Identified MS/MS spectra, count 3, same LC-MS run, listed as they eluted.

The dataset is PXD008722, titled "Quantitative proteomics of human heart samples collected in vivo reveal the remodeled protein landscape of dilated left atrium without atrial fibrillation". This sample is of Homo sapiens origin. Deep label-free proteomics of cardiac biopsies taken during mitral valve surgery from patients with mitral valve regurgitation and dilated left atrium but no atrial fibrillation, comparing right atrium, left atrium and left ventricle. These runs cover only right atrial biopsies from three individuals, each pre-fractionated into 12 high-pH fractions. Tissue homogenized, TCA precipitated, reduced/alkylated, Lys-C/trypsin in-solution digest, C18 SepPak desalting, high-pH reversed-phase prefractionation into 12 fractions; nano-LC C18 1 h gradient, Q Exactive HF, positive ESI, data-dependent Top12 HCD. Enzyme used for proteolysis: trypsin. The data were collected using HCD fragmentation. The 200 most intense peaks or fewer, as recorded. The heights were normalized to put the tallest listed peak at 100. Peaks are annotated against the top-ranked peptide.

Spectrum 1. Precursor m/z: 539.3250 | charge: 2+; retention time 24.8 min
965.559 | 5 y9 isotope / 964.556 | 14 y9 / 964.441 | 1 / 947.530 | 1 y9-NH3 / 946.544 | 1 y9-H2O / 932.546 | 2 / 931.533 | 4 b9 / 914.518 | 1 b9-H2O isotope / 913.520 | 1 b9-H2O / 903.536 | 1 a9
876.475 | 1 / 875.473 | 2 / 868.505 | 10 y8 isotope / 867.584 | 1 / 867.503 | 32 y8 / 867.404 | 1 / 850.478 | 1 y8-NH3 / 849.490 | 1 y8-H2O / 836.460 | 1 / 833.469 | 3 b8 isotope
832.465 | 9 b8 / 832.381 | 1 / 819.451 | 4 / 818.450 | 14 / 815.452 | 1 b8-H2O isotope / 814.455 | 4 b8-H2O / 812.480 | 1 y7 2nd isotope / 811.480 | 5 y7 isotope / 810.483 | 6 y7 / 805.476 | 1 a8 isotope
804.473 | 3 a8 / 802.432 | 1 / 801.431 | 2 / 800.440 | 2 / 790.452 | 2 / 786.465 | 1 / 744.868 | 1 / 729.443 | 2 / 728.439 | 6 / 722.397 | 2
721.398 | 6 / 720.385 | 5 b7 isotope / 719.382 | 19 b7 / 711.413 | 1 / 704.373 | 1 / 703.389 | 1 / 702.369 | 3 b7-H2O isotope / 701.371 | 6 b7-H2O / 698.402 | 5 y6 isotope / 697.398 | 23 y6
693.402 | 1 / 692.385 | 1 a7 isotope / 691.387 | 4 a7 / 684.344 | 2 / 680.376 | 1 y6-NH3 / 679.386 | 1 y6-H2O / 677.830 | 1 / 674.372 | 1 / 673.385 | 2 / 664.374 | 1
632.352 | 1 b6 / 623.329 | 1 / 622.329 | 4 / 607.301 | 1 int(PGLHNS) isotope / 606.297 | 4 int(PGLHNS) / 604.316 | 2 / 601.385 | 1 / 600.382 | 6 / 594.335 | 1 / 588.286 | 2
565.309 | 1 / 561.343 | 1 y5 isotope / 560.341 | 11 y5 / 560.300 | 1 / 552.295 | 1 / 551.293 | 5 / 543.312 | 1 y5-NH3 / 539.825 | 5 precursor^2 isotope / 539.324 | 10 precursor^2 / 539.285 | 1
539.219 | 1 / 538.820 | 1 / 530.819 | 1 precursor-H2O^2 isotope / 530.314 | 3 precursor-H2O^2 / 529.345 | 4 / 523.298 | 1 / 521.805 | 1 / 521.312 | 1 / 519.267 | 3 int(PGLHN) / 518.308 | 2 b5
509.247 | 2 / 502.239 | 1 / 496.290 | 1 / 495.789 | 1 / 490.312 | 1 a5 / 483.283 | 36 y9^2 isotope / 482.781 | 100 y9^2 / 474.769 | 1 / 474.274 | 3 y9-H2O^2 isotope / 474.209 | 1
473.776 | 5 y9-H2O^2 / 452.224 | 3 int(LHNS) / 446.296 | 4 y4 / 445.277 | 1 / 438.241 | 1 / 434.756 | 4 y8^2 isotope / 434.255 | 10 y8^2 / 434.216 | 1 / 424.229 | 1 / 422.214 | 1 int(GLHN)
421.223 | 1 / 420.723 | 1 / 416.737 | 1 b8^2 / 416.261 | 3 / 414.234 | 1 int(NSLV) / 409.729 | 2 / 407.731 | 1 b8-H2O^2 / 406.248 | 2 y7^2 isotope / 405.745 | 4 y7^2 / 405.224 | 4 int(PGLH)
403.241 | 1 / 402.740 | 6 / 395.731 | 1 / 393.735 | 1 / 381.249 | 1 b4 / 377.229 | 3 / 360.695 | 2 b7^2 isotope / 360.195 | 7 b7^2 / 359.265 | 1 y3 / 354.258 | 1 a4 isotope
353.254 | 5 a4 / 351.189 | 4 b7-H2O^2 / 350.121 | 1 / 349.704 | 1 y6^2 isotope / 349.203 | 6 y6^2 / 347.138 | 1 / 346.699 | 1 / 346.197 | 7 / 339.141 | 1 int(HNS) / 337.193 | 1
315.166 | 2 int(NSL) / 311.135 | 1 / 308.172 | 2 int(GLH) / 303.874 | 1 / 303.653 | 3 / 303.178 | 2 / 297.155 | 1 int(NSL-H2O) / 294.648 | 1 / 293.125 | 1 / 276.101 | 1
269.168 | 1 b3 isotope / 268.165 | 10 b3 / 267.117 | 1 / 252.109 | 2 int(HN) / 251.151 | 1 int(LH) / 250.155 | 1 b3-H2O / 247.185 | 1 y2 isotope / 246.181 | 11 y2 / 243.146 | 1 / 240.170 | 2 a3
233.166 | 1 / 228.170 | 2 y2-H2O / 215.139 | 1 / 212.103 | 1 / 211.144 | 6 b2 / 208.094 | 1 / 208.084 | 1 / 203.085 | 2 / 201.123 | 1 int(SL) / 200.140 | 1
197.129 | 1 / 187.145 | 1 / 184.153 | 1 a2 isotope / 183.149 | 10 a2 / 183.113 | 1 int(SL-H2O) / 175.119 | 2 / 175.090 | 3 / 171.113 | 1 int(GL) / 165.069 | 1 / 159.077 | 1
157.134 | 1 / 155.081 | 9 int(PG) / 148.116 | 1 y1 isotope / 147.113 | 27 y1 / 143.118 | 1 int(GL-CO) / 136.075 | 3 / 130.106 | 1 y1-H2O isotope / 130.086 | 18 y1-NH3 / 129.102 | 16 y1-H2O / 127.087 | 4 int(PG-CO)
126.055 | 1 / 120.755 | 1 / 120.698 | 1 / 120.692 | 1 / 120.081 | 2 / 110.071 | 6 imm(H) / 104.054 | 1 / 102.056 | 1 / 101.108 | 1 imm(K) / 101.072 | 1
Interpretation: LPGLHNSLVK (0.99)
PTMs: none
Calculated mass: 1076.6342 Da
Share of listed intensity explained: 77%
Protein: von Willebrand factor (VWF, P04275)
Measured neutral mass: 1076.635 Da

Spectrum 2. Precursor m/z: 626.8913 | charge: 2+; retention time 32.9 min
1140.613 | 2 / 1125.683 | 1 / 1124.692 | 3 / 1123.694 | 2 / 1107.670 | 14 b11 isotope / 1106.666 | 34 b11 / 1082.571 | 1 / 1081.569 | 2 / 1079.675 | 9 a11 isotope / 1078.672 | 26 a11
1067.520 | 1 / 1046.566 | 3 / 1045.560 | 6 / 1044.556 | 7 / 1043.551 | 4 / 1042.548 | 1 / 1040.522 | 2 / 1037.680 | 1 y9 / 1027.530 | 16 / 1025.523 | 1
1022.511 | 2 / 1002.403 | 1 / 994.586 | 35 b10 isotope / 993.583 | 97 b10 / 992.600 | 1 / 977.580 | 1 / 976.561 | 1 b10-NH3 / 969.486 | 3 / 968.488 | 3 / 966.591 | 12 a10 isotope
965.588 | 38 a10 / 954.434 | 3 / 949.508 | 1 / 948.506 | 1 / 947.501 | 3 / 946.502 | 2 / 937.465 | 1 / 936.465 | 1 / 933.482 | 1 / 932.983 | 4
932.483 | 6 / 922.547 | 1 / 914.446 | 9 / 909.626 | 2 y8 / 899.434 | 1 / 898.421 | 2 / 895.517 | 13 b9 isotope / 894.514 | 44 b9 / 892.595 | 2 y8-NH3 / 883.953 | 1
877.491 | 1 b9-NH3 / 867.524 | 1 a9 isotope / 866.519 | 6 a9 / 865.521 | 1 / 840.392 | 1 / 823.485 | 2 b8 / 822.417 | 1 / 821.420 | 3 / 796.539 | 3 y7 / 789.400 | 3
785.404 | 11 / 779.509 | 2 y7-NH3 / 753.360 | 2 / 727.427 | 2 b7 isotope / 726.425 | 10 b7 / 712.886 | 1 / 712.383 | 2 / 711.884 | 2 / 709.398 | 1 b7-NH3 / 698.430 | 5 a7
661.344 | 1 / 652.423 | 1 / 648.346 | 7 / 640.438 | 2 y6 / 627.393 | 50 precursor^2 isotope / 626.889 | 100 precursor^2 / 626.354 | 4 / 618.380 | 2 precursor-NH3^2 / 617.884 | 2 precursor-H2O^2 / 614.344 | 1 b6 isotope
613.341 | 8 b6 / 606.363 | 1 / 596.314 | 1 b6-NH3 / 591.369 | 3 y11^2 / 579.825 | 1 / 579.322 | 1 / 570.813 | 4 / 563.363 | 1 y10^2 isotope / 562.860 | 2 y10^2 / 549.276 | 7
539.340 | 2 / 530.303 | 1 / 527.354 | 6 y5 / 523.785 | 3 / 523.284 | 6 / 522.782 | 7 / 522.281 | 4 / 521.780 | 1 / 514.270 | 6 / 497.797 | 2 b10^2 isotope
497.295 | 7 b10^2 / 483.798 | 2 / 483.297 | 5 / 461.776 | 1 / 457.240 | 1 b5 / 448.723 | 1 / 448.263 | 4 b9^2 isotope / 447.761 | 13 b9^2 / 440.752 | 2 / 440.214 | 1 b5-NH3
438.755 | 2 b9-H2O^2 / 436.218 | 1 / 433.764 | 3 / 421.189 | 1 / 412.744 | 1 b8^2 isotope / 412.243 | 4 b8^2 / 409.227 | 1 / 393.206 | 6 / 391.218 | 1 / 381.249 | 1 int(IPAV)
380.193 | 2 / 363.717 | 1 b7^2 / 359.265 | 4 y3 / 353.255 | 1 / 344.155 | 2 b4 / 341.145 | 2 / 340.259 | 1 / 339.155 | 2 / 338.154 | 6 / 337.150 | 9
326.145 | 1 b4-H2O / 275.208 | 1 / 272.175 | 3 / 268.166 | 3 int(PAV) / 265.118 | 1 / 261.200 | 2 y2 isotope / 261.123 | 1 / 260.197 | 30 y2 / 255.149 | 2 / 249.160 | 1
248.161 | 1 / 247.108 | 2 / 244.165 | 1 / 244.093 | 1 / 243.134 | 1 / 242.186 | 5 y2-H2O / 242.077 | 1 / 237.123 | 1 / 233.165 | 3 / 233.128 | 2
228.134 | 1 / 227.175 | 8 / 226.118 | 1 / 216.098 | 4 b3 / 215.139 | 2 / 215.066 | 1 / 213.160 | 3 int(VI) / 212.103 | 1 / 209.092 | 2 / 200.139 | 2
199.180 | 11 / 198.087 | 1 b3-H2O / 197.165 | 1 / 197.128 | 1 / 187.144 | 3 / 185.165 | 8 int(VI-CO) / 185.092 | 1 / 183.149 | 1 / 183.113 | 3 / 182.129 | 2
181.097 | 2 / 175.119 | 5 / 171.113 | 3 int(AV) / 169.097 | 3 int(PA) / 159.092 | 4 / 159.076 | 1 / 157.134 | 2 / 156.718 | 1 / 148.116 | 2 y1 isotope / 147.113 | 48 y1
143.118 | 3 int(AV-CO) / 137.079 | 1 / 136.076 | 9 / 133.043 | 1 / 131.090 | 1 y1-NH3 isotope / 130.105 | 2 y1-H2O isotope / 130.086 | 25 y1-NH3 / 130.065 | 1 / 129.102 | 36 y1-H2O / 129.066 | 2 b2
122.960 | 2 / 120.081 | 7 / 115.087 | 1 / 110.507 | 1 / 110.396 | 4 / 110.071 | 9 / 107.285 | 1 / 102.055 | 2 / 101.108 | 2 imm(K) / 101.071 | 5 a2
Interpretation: AGSQIRIPAVIK (0.99)
PTMs: none
Calculated mass: 1251.7663 Da
Share of listed intensity explained: 68%
Protein: Titin (TTN, Q8WZ42)
Measured neutral mass: 1251.768 Da

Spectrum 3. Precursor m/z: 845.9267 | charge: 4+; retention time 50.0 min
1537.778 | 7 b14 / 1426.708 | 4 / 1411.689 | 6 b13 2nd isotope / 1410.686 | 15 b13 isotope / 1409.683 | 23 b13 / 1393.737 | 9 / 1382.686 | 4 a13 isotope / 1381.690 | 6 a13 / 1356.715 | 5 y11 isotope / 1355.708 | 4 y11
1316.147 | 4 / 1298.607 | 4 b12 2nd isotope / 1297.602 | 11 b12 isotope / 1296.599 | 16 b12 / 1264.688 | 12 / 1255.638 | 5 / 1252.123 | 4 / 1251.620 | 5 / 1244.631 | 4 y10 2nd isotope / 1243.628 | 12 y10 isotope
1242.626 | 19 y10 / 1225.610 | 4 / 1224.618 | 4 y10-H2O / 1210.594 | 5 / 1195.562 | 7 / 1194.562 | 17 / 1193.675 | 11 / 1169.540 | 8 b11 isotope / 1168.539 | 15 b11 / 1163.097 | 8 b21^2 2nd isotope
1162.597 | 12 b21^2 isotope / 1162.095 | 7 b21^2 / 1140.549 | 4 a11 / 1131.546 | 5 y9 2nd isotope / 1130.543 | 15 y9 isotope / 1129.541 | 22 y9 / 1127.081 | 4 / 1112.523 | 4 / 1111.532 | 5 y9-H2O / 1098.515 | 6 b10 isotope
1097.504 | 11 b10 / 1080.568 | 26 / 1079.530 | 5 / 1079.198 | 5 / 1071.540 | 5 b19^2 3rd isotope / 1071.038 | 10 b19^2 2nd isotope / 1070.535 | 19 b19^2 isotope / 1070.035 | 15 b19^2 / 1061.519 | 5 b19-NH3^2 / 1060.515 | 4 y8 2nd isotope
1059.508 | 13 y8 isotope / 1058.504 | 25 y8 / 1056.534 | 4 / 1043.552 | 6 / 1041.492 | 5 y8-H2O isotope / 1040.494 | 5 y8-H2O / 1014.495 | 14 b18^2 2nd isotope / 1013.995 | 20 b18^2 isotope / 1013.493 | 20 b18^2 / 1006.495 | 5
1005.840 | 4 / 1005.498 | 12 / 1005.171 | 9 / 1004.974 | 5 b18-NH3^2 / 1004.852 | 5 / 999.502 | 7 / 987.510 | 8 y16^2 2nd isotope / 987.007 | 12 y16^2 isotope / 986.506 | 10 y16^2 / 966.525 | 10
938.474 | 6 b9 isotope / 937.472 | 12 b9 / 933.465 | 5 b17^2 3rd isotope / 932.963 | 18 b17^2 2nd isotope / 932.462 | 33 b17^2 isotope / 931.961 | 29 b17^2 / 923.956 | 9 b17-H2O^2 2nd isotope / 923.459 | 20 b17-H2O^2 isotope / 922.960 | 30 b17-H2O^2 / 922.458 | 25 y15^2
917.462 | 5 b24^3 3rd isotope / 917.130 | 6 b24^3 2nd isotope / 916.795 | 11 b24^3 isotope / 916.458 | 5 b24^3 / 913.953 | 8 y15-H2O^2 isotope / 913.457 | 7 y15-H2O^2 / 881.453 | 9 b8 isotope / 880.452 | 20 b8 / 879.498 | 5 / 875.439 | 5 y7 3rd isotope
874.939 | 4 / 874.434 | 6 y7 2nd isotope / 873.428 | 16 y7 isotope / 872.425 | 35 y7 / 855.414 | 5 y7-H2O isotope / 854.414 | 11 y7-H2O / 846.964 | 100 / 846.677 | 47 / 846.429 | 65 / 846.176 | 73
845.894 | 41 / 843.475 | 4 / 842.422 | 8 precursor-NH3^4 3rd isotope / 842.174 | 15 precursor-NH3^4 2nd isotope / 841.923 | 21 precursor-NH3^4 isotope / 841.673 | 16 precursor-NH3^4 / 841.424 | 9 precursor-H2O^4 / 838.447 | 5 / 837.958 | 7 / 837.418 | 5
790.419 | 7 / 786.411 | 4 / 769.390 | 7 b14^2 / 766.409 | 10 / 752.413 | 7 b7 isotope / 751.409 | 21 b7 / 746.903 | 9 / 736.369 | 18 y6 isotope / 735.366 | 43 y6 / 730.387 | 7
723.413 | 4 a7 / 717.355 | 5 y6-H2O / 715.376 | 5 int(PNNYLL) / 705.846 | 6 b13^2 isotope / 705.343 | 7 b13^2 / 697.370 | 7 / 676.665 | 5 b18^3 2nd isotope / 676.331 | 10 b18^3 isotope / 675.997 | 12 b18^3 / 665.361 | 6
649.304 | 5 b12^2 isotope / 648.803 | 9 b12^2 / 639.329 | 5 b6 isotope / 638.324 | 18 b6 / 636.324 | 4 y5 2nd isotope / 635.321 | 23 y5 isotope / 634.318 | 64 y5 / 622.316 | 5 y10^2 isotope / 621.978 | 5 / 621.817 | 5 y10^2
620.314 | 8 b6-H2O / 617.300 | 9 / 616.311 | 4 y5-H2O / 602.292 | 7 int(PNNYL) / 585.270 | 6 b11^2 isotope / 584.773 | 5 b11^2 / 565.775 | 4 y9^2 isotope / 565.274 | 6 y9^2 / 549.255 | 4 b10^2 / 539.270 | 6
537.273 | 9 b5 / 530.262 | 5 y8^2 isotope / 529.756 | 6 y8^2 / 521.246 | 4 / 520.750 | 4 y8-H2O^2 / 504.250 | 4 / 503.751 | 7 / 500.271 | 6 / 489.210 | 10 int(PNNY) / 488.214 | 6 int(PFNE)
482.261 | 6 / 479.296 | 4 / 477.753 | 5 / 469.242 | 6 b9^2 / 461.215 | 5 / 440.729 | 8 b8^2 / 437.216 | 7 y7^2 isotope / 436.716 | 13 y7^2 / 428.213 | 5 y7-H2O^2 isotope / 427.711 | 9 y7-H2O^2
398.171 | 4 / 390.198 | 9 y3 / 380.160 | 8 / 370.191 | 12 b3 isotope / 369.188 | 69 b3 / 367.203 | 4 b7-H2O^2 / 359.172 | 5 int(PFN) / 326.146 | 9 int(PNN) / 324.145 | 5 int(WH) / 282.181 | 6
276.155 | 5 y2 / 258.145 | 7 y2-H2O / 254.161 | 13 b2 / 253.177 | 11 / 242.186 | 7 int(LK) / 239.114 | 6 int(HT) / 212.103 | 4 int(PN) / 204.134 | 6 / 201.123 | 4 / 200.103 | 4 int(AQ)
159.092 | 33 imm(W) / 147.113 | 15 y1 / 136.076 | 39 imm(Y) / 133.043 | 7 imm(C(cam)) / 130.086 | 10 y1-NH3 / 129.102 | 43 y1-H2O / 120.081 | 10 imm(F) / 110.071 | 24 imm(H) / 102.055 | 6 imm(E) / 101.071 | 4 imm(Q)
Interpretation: RPDPATIEGC[Carbamidomethyl]AQLKPNNYLLAWHTPFNEK (0.99)
PTMs: carbamidomethylation on C10
Calculated mass: 3379.6772 Da
Share of listed intensity explained: 70%
Protein: Inactive ADP-ribosyltransferase ARH2 (ADPRHL1, Q8NDY3)
Measured neutral mass: 3379.678 Da